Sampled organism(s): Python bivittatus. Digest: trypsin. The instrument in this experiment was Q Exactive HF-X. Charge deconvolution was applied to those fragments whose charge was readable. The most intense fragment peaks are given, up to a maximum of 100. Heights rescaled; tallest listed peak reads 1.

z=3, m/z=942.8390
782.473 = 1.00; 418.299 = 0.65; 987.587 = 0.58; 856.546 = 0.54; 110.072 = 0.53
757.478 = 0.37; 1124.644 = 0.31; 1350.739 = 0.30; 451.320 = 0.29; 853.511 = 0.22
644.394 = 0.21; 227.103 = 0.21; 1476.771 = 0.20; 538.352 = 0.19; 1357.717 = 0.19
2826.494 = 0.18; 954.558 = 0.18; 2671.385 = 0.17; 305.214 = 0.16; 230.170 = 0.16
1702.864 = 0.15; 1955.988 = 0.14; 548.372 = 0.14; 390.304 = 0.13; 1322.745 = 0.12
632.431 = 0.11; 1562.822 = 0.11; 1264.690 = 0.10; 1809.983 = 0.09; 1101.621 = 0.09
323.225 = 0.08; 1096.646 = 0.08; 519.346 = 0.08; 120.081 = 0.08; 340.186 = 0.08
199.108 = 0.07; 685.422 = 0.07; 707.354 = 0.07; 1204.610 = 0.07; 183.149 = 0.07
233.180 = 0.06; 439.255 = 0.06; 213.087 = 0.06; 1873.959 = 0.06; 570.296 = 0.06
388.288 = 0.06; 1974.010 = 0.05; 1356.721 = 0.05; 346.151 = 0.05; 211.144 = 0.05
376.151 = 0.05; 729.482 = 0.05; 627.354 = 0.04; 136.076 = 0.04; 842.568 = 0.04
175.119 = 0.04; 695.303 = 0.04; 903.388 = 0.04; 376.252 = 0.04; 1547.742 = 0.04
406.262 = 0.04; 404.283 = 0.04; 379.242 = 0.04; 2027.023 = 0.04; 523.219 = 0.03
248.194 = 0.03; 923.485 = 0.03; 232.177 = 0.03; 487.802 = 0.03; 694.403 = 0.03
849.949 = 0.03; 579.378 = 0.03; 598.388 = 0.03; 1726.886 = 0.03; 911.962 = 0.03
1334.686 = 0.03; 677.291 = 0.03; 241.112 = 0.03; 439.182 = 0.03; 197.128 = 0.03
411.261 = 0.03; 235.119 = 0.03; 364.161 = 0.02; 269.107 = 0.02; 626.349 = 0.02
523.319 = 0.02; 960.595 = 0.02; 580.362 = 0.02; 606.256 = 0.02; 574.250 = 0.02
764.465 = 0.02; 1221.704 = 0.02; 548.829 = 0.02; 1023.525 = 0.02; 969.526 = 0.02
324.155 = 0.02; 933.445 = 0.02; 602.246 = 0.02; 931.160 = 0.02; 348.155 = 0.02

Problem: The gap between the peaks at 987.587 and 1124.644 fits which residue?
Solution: The difference is 137.057, which corresponds to histidine (H), residue mass 137.059.

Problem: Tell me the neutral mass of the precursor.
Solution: Result 2825.495 Da; calc: (m/z − 1.00728) × 3.

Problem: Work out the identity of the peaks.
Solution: {"y4": 782.473, "b1": 418.299, "b6": 987.587, "b5": 856.546, "imm. H": 110.072, "b4": 757.478, "b7": 1124.644, "b9": 1350.739, "y1": 451.320, "y5": 853.511, "b3": 644.394, "internal-PE": 227.103, "y10": 1476.771, "y2": 538.352, "precursor": 2826.494, "y6": 954.558, "whole tag": 305.214, "y12": 1702.864, "b14-H2O": 1955.988, "a1": 390.304, "a9": 1322.745, "b11": 1562.822, "y8": 1264.690, "y7": 1101.621, "a7": 1096.646, "imm. F": 120.081, "internal-PEI": 340.186, "internal-PE-CO": 199.108, "y3": 685.422, "internal-PEIVMH": 707.354, "internal-PEIV": 439.255, "internal-PD": 213.087, "internal-PEIVM": 570.296, "b14": 1974.010, "internal-HPE-H2O": 346.151, "internal-PDY": 376.151, "a4": 729.482, "imm. Y": 136.076, "internal-PDYFTA": 695.303, "b15-H2O": 2027.023, "internal-PDYF": 523.219, "internal-MH-CO": 241.112, "internal-PEPD": 439.182, "internal-HP": 235.119, "internal-HPE": 364.161, "internal-MH": 269.107, "y4-H2O": 764.465, "b8": 1221.704, "internal-PEP": 324.155, "internal-PEPDY": 602.246}

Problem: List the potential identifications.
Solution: [+304.2071]-LPEIVMHPEPDYFTAPFSK[+304.2071] (very high, 99%)